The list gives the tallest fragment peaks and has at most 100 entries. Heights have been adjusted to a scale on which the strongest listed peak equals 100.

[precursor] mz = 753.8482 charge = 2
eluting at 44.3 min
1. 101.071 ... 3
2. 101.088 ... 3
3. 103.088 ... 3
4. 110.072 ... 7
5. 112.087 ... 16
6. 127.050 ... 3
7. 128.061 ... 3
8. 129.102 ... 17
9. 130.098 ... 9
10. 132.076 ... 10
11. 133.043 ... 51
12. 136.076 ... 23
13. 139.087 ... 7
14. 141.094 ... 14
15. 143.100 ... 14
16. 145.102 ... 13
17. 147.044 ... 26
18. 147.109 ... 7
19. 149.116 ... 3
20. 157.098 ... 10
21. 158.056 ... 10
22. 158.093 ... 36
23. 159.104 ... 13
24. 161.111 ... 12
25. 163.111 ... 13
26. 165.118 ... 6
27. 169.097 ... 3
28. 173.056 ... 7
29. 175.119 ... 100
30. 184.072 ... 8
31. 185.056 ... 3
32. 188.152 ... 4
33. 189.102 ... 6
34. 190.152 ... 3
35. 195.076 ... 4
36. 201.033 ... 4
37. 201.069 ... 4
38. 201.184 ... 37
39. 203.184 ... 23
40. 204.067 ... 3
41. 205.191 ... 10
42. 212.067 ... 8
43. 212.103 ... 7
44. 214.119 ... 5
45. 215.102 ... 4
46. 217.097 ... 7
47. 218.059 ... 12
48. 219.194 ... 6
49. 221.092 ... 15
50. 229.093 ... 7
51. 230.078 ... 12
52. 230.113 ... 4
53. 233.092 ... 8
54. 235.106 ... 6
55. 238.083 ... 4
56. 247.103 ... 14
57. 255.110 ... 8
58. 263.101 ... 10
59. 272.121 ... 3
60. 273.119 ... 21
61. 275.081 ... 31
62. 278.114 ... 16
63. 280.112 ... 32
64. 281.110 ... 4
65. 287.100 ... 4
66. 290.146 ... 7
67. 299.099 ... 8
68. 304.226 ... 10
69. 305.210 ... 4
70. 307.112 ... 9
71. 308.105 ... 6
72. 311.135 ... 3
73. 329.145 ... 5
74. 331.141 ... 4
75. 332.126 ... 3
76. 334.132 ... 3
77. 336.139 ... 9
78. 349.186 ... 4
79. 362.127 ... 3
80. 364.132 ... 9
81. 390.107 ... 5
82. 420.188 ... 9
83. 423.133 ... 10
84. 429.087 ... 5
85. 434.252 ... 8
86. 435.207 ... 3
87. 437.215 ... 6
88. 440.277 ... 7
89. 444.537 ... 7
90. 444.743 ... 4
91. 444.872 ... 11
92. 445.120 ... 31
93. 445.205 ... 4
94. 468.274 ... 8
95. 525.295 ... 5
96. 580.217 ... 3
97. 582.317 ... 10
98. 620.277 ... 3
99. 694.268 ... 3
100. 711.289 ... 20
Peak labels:
  175.12 y1 +R
  290.15 y2 +D
  437.22 y3 +F
  711.29 y6 +GGC(cam)
  468.27 b1 +(itraq8)-Y
  525.30 b2 +G
  582.32 b3 +G
  158.09 y1-NH3
  273.12 y2-NH3
  420.19 y3-NH3
  580.22 y4-NH3
  694.27 y6-NH3
  440.28 a1
  214.12 int. GGV
  230.08 int. DGG
  272.12 int. GVD
  275.08 int. GGC(cam)
  329.15 int. GGVD
  390.11 int. DGGC(cam)
  423.13 int. C(cam)FD
  112.09 imm(R-NH3)
  133.04 imm(C(cam))
  136.08 imm(Y)
  305.21 whole tag
Best candidate: (itraq8)-YGGVDGGC(cam)FDR
Assignment confidence: 99%
Modified residues: an iTRAQ 8-plex tag on the N-terminus and carbamidomethylation on C8; Elemental formula: C57[13C]7H95N18[15N]O21S; Error: -3.8 ppm; Backbone bonds with an ion: 7 of 10; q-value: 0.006; Precursor neutral mass: 1505.682 Da

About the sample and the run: Derived from Rattus rattus. Experimental condition: material: INS-1E insulinoma cells; strain: INS-1E. Enzyme: trypsin. Instrument: LTQ Orbitrap Velos (fragmentation by HCD).